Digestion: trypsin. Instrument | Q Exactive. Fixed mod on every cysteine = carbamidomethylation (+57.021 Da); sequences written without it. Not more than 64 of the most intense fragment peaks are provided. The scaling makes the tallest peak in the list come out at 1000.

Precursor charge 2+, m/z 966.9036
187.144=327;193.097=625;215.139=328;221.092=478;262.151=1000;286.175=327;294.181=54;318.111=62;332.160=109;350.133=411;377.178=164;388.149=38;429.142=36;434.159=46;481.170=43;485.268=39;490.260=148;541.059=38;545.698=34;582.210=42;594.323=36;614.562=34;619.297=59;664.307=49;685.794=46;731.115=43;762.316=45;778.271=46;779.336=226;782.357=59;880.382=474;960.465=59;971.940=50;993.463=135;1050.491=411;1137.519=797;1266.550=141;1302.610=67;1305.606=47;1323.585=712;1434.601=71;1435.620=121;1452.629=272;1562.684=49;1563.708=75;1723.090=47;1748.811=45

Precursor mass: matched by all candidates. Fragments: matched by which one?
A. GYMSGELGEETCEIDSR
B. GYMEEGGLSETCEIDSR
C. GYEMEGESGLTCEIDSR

Option C.

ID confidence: very high
Peak labels:
| m/z | ion |
|---|---|
| 262.15 | y2 |
| 377.18 | y3 |
| 490.26 | y4 |
| 619.30 | y5 |
| 779.34 | y6 |
| 880.38 | y7 |
| 993.46 | y8 |
| 1050.49 | y9 |
| 1137.52 | y10 |
| 1266.55 | y11 |
| 1323.59 | y12 |
| 1452.63 | y13 |
| 221.09 | b2 |
| 350.13 | b3 |
| 481.17 | b4 |
| 762.32 | y6-NH3 |
| 1434.60 | y13-H2O |
| 778.27 | b7-H2O |
| 193.10 | a2 |
| 187.14 | LT-CO internal |
| 215.14 | LT internal |
| 318.11 | MEG internal |